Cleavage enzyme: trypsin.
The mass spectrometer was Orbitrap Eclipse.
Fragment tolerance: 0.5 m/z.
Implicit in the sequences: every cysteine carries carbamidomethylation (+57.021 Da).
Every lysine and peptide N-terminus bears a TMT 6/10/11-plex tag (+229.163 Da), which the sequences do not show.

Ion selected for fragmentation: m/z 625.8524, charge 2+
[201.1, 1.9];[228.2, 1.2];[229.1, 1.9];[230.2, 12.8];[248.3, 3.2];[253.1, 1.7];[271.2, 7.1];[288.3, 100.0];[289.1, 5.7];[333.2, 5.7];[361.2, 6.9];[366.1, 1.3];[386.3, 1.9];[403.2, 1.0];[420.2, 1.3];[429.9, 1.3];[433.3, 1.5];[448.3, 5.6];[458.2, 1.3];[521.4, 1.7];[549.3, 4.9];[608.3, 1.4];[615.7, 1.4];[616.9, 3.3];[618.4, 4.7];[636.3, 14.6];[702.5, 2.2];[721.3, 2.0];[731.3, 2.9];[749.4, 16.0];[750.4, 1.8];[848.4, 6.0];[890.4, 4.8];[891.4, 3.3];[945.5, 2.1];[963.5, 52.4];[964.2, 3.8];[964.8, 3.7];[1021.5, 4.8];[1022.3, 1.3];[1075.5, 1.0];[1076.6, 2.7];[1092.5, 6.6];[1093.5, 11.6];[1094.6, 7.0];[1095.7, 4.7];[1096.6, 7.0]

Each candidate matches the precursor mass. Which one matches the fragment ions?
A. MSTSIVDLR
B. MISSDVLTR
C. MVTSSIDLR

A = MSTSIVDLR. A count of matched b and y ions gives 13 for A, 3 for B and 7 for C.

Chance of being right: 0.99
Assignments:
- y2, 288.3
- y3, 403.2
- y6, 702.5
- y8, 890.4
- b1, 361.2
- b2, 448.3
- b3, 549.3
- b4, 636.3
- b5, 749.4
- b6, 848.4
- b7, 963.5
- b8, 1076.6
- y2-NH3, 271.2
- b4-H2O, 618.4
- b5-H2O, 731.3
- b7-H2O, 945.5
- a1, 333.2
- prec-H2O^2, 616.9
- b5 iso1, 750.4
- y8 iso1, 891.4